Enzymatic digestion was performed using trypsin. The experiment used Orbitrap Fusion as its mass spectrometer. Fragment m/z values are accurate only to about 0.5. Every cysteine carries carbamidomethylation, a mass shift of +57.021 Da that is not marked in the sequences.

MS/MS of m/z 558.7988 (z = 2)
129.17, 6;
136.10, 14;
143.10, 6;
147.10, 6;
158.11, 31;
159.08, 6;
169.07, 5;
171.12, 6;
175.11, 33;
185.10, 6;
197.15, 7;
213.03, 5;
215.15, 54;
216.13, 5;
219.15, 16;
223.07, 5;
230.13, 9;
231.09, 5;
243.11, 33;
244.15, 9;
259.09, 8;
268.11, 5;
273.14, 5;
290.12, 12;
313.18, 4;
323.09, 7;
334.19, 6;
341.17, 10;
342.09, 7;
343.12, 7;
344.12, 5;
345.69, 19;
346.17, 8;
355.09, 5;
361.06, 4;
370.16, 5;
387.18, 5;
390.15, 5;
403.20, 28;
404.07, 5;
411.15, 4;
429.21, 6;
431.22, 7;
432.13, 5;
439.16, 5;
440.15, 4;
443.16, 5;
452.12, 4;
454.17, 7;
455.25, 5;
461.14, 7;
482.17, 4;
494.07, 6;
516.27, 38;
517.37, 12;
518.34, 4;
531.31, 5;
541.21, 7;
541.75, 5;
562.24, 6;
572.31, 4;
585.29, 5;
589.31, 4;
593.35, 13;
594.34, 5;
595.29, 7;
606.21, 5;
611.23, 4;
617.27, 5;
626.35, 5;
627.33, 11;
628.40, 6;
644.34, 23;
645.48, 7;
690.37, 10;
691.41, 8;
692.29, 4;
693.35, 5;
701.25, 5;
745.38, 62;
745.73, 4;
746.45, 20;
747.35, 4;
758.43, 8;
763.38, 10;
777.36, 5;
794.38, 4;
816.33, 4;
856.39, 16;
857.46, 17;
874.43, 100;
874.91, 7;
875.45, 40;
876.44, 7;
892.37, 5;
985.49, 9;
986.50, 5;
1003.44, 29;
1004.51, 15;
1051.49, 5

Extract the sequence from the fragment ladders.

In neutral form, the 2+ precursor at m/z 558.7988 has a mass of 1115.583 Da.

Reading the y ions from the C-terminus, with water plus a proton (19.018) as the start:
y1 175.11: +156.09 = R
y2 290.12: +115.01 = D
y3 403.20: +113.08 = L/I
y4 516.27: +113.07 = L/I
y5 644.34: +128.07 = K/Q
y6 745.38: +101.04 = T
y7 874.43: +129.05 = E
y8 1003.44: +129.01 = E
The whole peptide (MH+) lies 113.15 above the last y ion, matching L/I

Peptide matched to the spectrum: LEETQLLDR, computed mass 1115.582 Da. The masses do not tell L from I or K from Q, so that choice is not read from the ladders.

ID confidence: confident, 99%
Peaks accounted for: y1-NH3 = 158.11 | y1 = 175.11 | a2 = 215.15 | b2 = 243.11 | y2-NH3 = 273.14 | y2 = 290.12 | y3 = 403.20 | y3 isotope = 404.07 | y4 = 516.27 | y4 isotope = 517.37 | y5-H2O = 626.35 | y5-NH3 = 627.33 | y5 = 644.34 | y5 isotope = 645.48 | y6 = 745.38 | y7-H2O = 856.39 | y7-NH3 = 857.46 | y7 = 874.43 | y8-H2O = 985.49 | y8 = 1003.44 | y8 isotope = 1004.51